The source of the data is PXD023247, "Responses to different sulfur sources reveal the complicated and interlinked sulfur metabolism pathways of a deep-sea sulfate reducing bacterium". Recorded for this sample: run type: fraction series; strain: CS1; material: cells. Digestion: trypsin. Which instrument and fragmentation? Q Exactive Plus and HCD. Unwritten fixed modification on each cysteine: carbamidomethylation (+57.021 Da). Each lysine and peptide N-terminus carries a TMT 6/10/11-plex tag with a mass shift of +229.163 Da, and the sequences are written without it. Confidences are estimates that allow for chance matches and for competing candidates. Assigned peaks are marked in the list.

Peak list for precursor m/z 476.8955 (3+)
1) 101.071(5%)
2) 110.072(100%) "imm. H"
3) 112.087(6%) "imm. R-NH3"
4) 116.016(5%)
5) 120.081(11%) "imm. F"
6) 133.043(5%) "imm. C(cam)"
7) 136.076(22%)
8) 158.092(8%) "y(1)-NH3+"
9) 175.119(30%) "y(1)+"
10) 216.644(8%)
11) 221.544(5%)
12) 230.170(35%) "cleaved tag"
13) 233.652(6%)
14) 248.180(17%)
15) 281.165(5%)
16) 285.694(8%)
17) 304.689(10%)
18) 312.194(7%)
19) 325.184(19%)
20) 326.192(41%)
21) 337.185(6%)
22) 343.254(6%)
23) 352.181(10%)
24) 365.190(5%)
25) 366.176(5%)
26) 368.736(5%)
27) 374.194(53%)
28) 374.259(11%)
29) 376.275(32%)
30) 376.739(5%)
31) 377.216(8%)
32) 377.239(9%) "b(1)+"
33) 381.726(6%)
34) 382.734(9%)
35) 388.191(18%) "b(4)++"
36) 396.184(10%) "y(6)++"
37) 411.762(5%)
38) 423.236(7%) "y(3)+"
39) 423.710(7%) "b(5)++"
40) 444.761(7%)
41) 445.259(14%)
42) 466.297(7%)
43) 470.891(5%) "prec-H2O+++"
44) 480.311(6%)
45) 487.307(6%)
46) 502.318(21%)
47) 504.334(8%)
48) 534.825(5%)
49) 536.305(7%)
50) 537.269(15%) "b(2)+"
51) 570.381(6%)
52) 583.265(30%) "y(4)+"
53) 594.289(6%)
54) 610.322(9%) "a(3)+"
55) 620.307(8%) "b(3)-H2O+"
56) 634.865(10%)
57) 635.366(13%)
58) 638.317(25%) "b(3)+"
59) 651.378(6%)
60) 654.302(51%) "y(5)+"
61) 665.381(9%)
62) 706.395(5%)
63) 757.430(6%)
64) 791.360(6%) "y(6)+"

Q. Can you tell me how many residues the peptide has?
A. Residue count: 9.

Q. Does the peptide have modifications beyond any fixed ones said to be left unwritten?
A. No.

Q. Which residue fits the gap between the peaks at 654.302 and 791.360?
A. The gap comes to 137.058. The residue that fits is histidine (H), residue mass 137.059.

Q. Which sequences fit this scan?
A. FCTHACTFR (99%)

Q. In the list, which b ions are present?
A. b1, b2, b3, b4 and b5.

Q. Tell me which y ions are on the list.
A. y1, y3, y4, y5 and y6.

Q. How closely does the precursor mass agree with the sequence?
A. +0.4 ppm, based on a calculated m/z of 476.8953.